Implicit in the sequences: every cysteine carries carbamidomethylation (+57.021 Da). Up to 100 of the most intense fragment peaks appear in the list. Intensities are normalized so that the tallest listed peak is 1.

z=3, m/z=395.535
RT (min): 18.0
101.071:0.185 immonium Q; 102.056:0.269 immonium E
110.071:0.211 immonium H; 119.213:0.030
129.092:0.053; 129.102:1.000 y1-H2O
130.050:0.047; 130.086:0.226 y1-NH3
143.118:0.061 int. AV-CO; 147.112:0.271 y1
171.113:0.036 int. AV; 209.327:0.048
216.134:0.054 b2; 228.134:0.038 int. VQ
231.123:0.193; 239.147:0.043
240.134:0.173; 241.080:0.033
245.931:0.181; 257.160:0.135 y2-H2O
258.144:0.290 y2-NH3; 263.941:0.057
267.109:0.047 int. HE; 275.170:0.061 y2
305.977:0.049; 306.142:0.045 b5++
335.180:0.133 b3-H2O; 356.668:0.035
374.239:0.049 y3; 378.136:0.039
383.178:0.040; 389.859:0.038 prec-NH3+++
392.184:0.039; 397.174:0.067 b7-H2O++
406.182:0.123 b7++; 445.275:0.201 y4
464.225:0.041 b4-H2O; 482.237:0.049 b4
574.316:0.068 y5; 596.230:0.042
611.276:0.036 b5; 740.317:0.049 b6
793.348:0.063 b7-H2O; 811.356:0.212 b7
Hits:
1. SKHEEEAVQK: 0.99
PTMs: none
Chemical formula: C49H81N15O19
Backbone bonds with an ion: 7 of 9
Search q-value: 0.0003

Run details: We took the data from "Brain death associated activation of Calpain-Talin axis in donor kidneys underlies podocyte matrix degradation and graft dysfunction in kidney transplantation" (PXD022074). Sample origin: Homo sapiens. The sample: run type: fraction series; material: kidney cortex biopsy, pooled; fraction: gel slice 06. The proteins were cleaved with trypsin. Data were collected on Q Exactive HF.